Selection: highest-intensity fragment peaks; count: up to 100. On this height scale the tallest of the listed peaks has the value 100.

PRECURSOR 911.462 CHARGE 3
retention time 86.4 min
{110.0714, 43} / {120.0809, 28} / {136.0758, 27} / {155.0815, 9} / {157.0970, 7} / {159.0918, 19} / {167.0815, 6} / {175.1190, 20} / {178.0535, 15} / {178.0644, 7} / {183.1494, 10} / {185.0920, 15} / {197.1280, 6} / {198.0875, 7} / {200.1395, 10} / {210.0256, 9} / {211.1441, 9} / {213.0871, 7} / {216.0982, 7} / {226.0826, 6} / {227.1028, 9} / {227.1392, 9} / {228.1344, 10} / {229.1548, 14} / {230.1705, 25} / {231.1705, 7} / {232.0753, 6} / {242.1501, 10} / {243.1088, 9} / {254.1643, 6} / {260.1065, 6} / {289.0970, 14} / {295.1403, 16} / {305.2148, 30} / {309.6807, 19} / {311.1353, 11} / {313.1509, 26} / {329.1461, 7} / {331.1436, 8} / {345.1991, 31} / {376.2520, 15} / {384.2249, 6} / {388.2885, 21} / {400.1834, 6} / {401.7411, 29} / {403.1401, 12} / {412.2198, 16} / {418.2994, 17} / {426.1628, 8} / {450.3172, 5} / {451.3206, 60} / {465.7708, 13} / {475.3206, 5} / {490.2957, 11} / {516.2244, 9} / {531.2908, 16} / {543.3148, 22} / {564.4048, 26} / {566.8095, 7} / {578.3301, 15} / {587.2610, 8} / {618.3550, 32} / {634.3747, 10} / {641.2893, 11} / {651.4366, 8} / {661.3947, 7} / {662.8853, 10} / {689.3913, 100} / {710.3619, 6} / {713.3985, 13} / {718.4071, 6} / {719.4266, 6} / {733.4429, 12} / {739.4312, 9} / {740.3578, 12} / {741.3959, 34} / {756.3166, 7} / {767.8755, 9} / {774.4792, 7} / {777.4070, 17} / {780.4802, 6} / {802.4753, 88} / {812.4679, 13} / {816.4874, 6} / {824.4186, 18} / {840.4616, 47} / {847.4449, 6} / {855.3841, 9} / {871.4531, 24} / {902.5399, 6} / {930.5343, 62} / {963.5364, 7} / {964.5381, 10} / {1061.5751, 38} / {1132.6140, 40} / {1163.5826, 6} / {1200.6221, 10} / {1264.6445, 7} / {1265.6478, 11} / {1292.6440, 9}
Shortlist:
#1 [TMTpro]-ANQAIQMAC[Carbamidomethyl]QNLVDPGSSPSQVL | 0.99
Modified residues: a TMTpro tag on the N-terminus and carbamidomethylation on C9
Theoretical neutral mass: 2731.3594 Da
Share of listed intensity explained: 38%
Backbone bonds with an ion: 12 of 22
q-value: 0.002
Protein's organism: Mus musculus
Precursor neutral mass: 2731.364 Da
Stretches of unproven order: Q10-D14, P15-S18, P19-Q21, V22-L23
Ion assignments:
- 689.3913: b4
- 802.4753: b5
- 930.5343: b6
- 1132.6140: b8
- 1061.5751: b7
- 618.3550: b3
- 305.2148: intact tag
- 313.1509: int(PSQ)
- 871.4531: y9
- 543.3148: y5
- 295.1403: int(PSQ-H2O)
- 412.2198: int(PSQV)
- 376.2520: b1
- 403.1401: int(C[Carbamidomethyl]QN)
- 490.2957: b2
- 1292.6440: b9
- 516.2244: int(C[Carbamidomethyl]QNL)
- 331.1436: int(QMA)
- 231.1705: y2
- 774.4792: a5
- 329.1461: int(PGSS)
- 661.3947: a4
- 1264.6445: a9
- 902.5399: a6
- 400.1834: int(SPSQ)

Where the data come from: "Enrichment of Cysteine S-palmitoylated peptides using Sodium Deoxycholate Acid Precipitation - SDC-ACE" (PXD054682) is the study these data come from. Species listed for the study: Acyrthosiphon pisum and Mus musculus. Conditions of this sample: material: tissue membrane protein fraction (pooled TMT mix of six tissues); tmt channels: kidney, heart, brain, liver, brown adipose tissue, white adipose tissue (2 replicates each), tissue mixture; extract: SDC-ACE enriched de-palmitoylated peptides; method: TMTpro labelling, high pH RP fractionation, Orbitrap Exploris 480, HCD; fraction: high pH fraction 05. Protease: trypsin. The method of fragmentation was HCD.